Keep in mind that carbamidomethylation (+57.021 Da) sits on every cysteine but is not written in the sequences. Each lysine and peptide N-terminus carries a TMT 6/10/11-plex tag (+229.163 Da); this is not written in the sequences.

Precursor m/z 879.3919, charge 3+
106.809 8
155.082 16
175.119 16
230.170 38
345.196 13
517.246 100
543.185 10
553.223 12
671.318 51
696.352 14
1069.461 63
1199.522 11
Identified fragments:
- y1 +R, 175.119
- y5, 696.352
- y9, 1199.522
- b1 +D, 345.196
- b3 +GD, 517.246
- b5 +PG, 671.318
- b9, 1069.461
- PG internal, 155.082
- PGPEGD internal, 553.223
- cleaved tag, 230.170
Possible peptides:
- DGDPGPEGDPGLTECDVMNYIR (prob. 0.90)
Mods: only the fixed ones; Chemical formula: C107[13C]4H171N28[15N]O41S2; Error: -7.4 ppm; Share of listed intensity explained: 95%; Bond coverage: 7 of 21; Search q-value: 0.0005; Protein match: Collagen alpha-2(VI) chain (col6a2, A0A8M9PVL2); Species: Danio rerio; Stretches of unproven order: G2-D3, P4-G5, P6-D9, P10-T13, E14-V17, M18-I21

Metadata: Derived from Danio rerio. Sample details: material: testis; time: 21 days exposure. The proteins had been digested by trypsin. Acquisition instrument: Q Exactive.